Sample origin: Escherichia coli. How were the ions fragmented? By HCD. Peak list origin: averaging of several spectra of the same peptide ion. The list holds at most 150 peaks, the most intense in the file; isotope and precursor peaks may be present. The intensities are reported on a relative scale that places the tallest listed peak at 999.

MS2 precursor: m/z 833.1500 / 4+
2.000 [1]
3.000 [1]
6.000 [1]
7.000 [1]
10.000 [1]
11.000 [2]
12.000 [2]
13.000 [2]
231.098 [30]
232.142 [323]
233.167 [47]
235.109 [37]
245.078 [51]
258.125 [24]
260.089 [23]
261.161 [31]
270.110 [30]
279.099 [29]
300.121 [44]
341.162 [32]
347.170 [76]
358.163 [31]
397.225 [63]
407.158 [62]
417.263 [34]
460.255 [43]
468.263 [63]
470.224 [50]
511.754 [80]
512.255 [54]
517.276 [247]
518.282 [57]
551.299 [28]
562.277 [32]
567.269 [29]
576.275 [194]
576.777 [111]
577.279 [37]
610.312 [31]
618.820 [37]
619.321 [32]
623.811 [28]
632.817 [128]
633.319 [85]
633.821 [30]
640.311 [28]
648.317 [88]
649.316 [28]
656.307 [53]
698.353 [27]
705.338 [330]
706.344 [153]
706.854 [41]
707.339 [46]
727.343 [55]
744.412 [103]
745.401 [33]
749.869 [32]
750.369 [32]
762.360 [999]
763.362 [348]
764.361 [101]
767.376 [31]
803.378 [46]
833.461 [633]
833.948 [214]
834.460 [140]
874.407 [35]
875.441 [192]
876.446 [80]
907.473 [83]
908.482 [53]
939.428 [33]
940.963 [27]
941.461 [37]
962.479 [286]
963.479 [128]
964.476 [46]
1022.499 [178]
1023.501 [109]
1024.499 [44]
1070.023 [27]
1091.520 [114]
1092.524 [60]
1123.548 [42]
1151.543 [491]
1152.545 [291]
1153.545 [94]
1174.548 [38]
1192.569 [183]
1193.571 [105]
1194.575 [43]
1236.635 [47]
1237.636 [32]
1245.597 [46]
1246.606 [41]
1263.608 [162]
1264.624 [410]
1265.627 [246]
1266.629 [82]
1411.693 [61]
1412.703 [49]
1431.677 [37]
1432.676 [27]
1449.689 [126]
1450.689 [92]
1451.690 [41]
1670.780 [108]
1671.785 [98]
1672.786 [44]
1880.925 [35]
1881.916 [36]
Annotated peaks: [(231.098, "internal TE"), (232.142, "y2"), (233.167, "a2"), (235.109, "internal FS"), (245.078, "internal DE"), (258.125, "internal WA"), (260.089, "internal SGD"), (261.161, "b2"), (270.110, "internal GDP"), (279.099, "internal YD"), (347.170, "y3"), (358.163, "internal DEL"), (397.225, "internal PIW"), (407.158, "internal FSGD"), (417.263, "b3"), (460.255, "y4"), (468.263, "internal PIWA"), (511.754, "b8^2"), (512.255, "internal DPIW"), (517.276, "y5"), (518.282, "y5+i"), (567.269, "b9-H2O^2"), (576.275, "b9^2"), (576.777, "b9^2+i"), (577.279, "b9^2+2i"), (623.811, "b10-H2O^2"), (632.817, "b10^2"), (633.319, "b10^2+i"), (633.821, "b10^2+2i"), (648.317, "y6"), (649.316, "y6+i"), (698.353, "internal PIWATE"), (705.338, "y7"), (706.344, "y7+i"), (707.339, "y7+2i"), (744.412, "b6"), (749.869, "b12^2"), (750.369, "b12^2+i"), (762.360, "y8"), (763.362, "y8+i"), (764.361, "y8+2i"), (875.441, "y9"), (876.446, "y9+i"), (907.473, "b7"), (908.482, "b7+i"), (940.963, "b16^2"), (941.461, "b16^2+i"), (962.479, "y10"), (963.479, "y10+i"), (964.476, "y10+2i"), (1022.499, "b8"), (1023.501, "b8+i"), (1024.499, "b8+2i"), (1091.520, "y11"), (1092.524, "y11+i"), (1123.548, "a9"), (1151.543, "b9"), (1152.545, "b9+i"), (1153.545, "b9+2i"), (1174.548, "y12-H2O"), (1192.569, "y12"), (1193.571, "y12+i"), (1194.575, "y12+2i"), (1236.635, "a10"), (1237.636, "a10+i"), (1245.597, "y13-H2O"), (1246.606, "y13-H2O+i"), (1263.608, "y13"), (1264.624, "b10"), (1265.627, "b10+i"), (1266.629, "b10+2i"), (1411.693, "b11"), (1412.703, "b11+i"), (1431.677, "y14-H2O"), (1432.676, "y14-H2O+i"), (1449.689, "y14"), (1450.689, "y14+i"), (1451.690, "y14+2i"), (1670.780, "b14"), (1671.785, "b14+i"), (1672.786, "b14+2i"), (1880.925, "b16"), (1881.916, "b16+i")]
Proposed peptide: FLRTPEYDELFSGDPIWATESIGGMGLDGR
Match confidence: 99%
Calculated monoisotopic mass: 3328.5710 Da; Residues the ladder does not order: F1-L2, T4-E6, G13-D14, P15-I16, G29-R30